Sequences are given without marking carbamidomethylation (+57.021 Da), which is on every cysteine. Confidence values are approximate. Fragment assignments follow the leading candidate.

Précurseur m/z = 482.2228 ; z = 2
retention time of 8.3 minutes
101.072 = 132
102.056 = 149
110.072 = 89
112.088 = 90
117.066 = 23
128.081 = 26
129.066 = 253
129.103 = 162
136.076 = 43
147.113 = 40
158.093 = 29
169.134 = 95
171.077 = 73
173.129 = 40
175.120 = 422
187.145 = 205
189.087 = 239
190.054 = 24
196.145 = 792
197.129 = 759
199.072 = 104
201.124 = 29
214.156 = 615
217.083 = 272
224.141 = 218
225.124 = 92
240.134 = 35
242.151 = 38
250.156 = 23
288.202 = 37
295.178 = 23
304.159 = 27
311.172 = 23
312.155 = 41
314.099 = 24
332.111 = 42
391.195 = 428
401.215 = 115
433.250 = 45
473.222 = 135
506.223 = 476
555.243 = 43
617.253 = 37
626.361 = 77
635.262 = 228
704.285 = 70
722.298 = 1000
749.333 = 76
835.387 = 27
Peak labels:
| m/z | ion |
|---|---|
| 101.072 | a1 |
| 102.056 | E immonium |
| 112.088 | R-NH3 immonium |
| 158.093 | y1-NH3 |
| 173.129 | IS-CO internal |
| 175.120 | y1 |
| 189.087 | SE-CO internal |
| 199.072 | SE-H2O internal |
| 201.124 | IS internal |
| 214.156 | a2 |
| 217.083 | SE internal |
| 224.141 | b2-H2O |
| 225.124 | b2-NH3 |
| 242.151 | b2 |
| 304.159 | y2 |
| 311.172 | b3-H2O |
| 312.155 | b3-NH3 |
| 314.099 | SED-H2O internal |
| 332.111 | SED internal |
| 391.195 | y3 |
| 473.222 | prec-H2O++ |
| 506.223 | y4 |
| 555.243 | b5-H2O |
| 617.253 | y5-H2O |
| 635.262 | y5 |
| 704.285 | y6-H2O |
| 722.298 | y6 |
| 835.387 | y7 |
Proposed peptides: {"QISEDSER": 0.99}
Calculated mass: 962.4305 Da
Mass error: +0.6 ppm
Intensity explained: 63%
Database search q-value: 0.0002
From protein: Msx2-interacting protein (SPEN, Q96T58)
Protein's organism: Homo sapiens
Observed mass: 962.431 Da
Residues whose order the peaks leave open: none

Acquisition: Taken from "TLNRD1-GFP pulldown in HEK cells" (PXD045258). The sample comes from Homo sapiens. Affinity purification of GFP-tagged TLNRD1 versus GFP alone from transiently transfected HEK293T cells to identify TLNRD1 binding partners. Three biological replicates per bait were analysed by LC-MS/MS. Recorded for this sample: strain: HEK293T; material: cell lysate; genotype: transient expression of GFP; treatment: GFP bait (control); medium: DMEM with 10% fetal bovine serum; extract: GFP-Trap pulldown. Proteolysis was carried out with trypsin. The peptide ions were fragmented by HCD; the mass spectrometer was Orbitrap Fusion Lumos.